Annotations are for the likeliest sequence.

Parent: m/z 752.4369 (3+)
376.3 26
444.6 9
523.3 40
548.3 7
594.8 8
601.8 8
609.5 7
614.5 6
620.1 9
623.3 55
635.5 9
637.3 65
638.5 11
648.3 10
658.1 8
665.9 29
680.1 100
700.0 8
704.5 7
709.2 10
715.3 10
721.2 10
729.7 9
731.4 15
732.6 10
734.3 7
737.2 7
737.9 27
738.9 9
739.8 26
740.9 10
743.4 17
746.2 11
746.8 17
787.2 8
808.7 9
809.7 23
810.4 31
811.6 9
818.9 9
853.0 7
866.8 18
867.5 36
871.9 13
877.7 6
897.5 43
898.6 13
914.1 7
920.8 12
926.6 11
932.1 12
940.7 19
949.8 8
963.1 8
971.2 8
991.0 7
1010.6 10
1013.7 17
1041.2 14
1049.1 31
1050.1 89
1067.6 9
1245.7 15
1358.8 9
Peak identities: y1 +K[TMT6plex] = 376.3, y2 +F = 523.3, y3 +N = 637.3, y5 +FL = 897.5, y6 +I = 1010.6, y7 +G = 1067.6, b8++ = 594.8, b9 +G = 1245.7, b9++ = 623.3, b10 +I = 1358.8, b10++ = 680.1, b12++ +FL = 810.4, b13++ +N = 867.5, b14++ +F = 940.7, b9-H2O++ = 614.5, parent-H2O+++ = 746.8, y3 isotope = 638.5, y5 isotope = 898.6
Best match: [TMT6plex]-YLRPETAQGIFLNFK[TMT6plex]
Match confidence: 0.99
Modified residues: a TMT 6/10/11-plex tag on the N-terminus and a TMT 6/10/11-plex tag on K15; Formula: C101[13C]8H169N23[15N]2O26; Theoretical neutral mass: 2254.2880 Da; Mass error: +0.4 ppm; Backbone bonds with an ion: 6 of 14; Protein: Glycine--tRNA ligase (GARS1, P41250); Position in protein: 295-309; Measured neutral mass: 2254.289 Da; Peptide ends: one end was not made by the enzyme; Order taken from the database: Y1-Q8, F11-L12

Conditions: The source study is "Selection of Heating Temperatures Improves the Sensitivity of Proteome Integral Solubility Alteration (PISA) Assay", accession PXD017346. The analysed material came from Homo sapiens. Conditions of this sample: material: cell line lysate. The protease used was trypsin. For these measurements the instrument was Orbitrap Fusion and fragmentation was done by CID. Fragment m/z values are accurate only to about 0.5.